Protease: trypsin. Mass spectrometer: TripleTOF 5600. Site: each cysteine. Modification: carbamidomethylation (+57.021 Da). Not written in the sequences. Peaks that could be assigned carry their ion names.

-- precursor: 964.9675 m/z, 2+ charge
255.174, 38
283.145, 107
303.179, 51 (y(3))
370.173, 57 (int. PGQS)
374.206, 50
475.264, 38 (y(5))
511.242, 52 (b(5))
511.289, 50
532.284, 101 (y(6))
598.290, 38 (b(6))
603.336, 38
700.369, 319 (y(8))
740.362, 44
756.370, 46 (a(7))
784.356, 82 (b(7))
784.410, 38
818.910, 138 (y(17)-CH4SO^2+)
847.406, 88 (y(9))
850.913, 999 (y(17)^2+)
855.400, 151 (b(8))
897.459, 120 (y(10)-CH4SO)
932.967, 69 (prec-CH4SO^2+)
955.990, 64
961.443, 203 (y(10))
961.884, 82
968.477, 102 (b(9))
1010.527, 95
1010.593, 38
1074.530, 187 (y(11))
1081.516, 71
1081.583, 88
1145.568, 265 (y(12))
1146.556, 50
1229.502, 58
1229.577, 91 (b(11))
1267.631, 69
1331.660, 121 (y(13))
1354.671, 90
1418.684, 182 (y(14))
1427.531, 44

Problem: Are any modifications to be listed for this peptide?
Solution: Yes, specifically oxidation on M11.

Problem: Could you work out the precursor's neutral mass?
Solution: Using (m/z − 1.00728) × 2, the mass is 1927.920 Da.

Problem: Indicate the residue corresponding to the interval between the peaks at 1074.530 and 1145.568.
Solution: Observed 71.038, residue mass 71.037, matched to alanine (A).

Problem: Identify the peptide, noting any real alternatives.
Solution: LDPGQSWALNM[+15.9949]PAGTAGAR, very high

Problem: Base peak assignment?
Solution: The peak at m/z 850.913 belongs to y(17)^2+, i.e. the last 17 residues (PGQSWALNMPAGTAGAR), charge 2+.

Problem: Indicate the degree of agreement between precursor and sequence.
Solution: The error is -0.3 ppm relative to the theoretical m/z of 964.9678.

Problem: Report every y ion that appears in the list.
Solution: y3, y5, y6, y8, y9, y10, y11, y12, y13, y14 and y17.

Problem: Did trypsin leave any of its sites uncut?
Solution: None present.